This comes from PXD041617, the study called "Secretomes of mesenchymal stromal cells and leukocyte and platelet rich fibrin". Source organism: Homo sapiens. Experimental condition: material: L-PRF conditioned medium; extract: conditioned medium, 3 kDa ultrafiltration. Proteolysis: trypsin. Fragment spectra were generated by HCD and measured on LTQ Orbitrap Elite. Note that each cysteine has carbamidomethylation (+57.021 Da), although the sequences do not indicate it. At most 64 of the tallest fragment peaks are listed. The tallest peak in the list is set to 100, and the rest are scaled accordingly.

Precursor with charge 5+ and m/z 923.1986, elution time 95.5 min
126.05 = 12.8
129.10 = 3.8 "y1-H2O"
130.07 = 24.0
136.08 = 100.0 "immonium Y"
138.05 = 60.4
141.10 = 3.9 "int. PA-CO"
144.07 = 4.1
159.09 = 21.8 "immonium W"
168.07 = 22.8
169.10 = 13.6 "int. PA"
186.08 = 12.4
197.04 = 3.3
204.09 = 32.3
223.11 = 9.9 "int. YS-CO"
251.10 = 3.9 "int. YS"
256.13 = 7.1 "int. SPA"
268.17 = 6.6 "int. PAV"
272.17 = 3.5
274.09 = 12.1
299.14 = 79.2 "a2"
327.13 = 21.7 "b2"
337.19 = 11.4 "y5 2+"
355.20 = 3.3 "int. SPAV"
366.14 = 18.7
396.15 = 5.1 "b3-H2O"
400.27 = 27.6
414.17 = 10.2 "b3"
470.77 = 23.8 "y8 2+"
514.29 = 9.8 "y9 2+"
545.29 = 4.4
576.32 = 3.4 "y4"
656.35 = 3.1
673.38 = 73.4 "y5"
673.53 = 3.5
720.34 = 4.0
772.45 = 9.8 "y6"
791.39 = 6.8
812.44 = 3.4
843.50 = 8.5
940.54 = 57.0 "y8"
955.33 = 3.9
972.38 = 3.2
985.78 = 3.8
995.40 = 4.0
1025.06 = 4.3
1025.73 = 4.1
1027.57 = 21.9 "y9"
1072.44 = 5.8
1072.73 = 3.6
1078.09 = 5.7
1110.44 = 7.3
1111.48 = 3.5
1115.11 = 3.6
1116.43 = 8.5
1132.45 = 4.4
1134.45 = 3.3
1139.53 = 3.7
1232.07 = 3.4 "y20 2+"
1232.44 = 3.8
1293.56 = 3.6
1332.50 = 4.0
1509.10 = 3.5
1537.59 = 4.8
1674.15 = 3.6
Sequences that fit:
1) YYSYYCDEHFETPSGSYWDHIHCTQDGWSPAVPCLRK [fairly confident, 90%]
Mods: only the fixed ones
Elemental formula: C207H279N53O63S3
Precursor mass error: +3.2 ppm
Explained intensity: 58%
Cleavages seen: 8 of 36
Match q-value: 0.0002
From protein: Complement factor H (CFH, P08603)
Protein positions: 352-388
Precursor neutral mass: 4610.957 Da
Residues the ladder does not order: Y4-Y17, W18-W28, P30-A31, C34-K37